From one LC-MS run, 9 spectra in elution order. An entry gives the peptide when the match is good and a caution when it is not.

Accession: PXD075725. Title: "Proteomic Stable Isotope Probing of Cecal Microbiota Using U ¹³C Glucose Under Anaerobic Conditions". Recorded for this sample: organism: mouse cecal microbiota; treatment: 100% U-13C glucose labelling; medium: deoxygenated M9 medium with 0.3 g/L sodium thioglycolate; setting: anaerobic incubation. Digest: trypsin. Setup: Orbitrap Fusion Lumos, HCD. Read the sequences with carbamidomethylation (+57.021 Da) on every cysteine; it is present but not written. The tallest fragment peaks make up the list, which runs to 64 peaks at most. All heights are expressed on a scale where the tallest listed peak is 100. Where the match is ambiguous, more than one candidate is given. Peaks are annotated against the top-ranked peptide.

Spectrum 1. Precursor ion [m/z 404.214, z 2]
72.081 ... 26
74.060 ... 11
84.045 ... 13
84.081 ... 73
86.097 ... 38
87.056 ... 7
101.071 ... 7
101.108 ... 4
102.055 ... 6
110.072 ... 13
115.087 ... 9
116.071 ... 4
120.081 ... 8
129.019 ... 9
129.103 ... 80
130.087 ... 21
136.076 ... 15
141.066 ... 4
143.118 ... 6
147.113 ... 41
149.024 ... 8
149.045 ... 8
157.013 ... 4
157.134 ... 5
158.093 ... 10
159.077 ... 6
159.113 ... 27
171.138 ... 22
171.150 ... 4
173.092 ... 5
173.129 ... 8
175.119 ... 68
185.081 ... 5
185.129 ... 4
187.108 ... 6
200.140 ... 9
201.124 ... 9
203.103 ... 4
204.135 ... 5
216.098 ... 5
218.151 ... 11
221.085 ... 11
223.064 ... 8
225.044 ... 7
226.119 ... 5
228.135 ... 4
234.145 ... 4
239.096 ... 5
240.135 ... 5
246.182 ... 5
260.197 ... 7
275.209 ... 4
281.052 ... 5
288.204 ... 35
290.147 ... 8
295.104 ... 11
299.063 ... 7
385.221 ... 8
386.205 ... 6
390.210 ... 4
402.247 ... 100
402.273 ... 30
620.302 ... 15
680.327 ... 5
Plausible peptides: unknown

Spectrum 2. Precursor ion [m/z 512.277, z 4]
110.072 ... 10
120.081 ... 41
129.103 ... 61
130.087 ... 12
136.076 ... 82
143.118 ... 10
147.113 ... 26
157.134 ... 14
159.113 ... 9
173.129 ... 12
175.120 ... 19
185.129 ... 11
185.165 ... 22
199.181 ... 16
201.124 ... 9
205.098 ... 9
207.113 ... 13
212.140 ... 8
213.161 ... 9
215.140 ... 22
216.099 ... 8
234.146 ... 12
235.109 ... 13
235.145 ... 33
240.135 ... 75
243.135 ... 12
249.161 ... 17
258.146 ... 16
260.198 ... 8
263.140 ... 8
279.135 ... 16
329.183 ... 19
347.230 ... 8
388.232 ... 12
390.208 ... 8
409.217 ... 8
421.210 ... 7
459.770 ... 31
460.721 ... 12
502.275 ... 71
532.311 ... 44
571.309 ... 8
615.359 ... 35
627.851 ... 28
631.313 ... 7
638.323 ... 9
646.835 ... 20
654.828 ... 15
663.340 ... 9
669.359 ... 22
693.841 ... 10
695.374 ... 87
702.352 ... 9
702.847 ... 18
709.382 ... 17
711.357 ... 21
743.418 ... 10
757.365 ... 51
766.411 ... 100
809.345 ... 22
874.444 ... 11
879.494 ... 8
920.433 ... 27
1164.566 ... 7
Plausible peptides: not identified

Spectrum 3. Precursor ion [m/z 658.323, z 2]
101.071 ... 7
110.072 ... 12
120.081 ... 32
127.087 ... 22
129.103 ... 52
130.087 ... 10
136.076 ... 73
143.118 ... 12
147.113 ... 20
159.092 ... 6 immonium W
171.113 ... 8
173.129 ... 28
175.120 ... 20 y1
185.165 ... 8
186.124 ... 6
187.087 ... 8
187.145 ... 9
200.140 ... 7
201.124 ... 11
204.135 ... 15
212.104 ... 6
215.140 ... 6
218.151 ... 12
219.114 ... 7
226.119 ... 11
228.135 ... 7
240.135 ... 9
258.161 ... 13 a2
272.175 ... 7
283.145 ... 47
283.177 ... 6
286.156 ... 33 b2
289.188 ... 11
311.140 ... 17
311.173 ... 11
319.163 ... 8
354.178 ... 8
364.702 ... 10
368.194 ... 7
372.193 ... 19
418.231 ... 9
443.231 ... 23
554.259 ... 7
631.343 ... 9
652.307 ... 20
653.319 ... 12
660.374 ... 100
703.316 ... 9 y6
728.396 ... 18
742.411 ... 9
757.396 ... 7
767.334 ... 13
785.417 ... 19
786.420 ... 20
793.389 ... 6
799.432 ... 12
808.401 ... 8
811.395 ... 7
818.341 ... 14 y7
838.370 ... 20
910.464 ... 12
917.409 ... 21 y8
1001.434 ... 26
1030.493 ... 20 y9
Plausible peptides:
* VWIVDNNNGER 90%
Calculated mass: 1314.6317 Da | Cleavages seen: 5 of 10 | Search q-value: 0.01 | Order not shown by the fragments: V1-W2, N6-E10

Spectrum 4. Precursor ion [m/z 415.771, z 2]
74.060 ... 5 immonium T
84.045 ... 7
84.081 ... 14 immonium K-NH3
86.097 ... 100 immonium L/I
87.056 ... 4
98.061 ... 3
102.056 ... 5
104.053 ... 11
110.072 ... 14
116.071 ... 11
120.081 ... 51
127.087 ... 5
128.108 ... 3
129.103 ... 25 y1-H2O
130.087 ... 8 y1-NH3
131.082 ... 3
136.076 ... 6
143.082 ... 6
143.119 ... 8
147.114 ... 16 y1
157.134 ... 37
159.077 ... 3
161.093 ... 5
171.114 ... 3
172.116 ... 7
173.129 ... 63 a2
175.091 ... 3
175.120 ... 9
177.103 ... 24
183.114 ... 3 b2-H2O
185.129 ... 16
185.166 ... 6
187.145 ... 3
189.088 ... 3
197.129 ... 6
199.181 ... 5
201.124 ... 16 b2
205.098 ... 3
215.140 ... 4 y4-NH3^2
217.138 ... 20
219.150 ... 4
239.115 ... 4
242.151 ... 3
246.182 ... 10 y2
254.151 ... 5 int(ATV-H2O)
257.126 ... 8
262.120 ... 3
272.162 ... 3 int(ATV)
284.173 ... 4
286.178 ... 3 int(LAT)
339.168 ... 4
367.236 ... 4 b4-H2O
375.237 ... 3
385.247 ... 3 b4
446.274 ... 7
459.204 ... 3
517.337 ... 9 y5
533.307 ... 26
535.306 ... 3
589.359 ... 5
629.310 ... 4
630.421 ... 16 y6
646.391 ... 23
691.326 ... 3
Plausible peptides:
* SLLATVVK 75%

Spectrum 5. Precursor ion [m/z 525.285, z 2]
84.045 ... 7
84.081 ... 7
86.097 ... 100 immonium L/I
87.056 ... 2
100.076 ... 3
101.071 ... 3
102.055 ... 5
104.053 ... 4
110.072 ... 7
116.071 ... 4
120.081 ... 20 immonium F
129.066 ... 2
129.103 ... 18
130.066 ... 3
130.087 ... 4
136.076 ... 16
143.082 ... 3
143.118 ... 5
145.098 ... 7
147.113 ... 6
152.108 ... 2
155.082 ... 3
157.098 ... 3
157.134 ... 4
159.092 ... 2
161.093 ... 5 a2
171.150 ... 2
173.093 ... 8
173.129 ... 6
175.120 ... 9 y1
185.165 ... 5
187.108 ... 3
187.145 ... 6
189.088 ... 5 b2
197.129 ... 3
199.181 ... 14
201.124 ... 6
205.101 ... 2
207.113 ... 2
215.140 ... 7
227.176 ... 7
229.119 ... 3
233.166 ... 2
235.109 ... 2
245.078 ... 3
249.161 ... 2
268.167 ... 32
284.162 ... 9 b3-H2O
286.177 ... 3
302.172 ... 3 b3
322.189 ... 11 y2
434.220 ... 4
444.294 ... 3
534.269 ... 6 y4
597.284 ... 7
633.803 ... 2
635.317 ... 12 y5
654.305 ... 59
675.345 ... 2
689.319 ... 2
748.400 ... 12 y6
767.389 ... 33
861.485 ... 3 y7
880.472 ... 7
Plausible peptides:
* TSIITPDFR 90%
Calculated mass: 1048.5553 Da | Cleavages seen: 6 of 8 | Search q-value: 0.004 | Order not shown by the fragments: T1-S2, P6-D7

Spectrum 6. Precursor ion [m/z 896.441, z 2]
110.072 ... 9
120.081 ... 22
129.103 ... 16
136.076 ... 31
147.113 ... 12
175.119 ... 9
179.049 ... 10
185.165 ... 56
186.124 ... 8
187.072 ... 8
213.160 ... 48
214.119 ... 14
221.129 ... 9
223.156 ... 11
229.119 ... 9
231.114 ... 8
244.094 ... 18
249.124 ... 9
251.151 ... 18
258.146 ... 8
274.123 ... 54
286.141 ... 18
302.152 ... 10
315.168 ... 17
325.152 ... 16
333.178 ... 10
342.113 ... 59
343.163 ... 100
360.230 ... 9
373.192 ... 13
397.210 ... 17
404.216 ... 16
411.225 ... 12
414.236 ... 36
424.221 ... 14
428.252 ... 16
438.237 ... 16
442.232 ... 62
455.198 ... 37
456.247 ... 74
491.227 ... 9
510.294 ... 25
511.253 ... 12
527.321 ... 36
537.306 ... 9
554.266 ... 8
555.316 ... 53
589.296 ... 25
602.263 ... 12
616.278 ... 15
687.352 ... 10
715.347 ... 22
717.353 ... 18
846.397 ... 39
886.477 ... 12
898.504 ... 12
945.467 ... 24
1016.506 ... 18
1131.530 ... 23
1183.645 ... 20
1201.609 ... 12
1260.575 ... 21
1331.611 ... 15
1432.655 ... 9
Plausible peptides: no peptide assigned

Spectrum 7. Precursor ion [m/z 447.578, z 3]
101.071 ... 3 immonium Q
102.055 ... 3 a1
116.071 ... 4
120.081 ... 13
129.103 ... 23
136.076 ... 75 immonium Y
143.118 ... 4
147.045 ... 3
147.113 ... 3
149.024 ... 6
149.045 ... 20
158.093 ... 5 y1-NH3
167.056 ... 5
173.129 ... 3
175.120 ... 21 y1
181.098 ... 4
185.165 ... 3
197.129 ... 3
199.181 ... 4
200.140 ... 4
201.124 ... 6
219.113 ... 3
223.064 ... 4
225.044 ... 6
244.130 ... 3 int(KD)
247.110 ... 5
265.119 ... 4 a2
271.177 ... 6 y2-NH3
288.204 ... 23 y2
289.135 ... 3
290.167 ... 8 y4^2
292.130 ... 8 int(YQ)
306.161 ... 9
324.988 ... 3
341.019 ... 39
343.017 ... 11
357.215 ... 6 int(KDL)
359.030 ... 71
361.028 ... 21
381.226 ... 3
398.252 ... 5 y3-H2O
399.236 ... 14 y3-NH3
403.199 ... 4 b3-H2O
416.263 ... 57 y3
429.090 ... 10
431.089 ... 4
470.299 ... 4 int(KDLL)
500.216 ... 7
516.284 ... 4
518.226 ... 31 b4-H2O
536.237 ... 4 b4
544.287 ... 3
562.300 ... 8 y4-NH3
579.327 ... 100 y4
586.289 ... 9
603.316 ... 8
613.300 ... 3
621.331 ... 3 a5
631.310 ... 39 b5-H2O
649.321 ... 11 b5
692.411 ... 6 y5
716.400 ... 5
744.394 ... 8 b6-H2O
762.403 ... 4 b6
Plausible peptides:
* EYKDLLYQIR 90%
Calculated mass: 1339.7136 Da | Cleavages seen: 6 of 9 | Order not shown by the fragments: E1-D4

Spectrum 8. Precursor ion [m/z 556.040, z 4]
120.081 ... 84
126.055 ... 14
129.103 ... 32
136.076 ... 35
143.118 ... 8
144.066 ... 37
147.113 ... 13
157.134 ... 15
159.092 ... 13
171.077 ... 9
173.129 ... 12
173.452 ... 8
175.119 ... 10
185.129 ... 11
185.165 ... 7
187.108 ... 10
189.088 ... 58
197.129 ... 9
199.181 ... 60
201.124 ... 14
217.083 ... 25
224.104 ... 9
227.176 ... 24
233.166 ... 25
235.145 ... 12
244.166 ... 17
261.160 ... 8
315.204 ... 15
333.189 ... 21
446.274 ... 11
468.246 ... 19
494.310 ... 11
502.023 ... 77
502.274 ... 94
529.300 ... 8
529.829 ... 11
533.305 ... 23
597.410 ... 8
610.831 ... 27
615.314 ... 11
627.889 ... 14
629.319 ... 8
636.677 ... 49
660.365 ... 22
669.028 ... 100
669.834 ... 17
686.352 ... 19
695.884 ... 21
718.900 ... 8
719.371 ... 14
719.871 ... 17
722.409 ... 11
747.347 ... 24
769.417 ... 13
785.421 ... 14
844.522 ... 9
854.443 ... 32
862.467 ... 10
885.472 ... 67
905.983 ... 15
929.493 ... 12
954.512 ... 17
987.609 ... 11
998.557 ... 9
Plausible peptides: not identified

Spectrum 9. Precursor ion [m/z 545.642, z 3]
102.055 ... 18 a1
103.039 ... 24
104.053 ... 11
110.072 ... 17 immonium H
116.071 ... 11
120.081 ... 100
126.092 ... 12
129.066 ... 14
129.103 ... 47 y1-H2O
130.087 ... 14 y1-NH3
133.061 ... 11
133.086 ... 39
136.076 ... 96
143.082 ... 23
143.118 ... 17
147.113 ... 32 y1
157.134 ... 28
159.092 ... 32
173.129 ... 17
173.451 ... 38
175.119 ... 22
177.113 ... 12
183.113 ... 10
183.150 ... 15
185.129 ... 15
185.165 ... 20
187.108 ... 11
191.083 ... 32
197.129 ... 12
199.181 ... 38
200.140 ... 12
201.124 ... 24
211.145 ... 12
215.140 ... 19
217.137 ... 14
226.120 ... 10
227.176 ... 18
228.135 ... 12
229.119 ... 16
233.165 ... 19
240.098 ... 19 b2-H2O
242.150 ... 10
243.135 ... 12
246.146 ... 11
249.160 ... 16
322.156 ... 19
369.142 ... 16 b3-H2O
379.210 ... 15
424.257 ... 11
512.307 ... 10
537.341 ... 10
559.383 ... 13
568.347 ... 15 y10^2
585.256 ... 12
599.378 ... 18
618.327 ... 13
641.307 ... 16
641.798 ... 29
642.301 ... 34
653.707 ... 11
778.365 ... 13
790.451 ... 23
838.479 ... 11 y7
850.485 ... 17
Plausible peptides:
* EQEILAIVNHIIDK 60%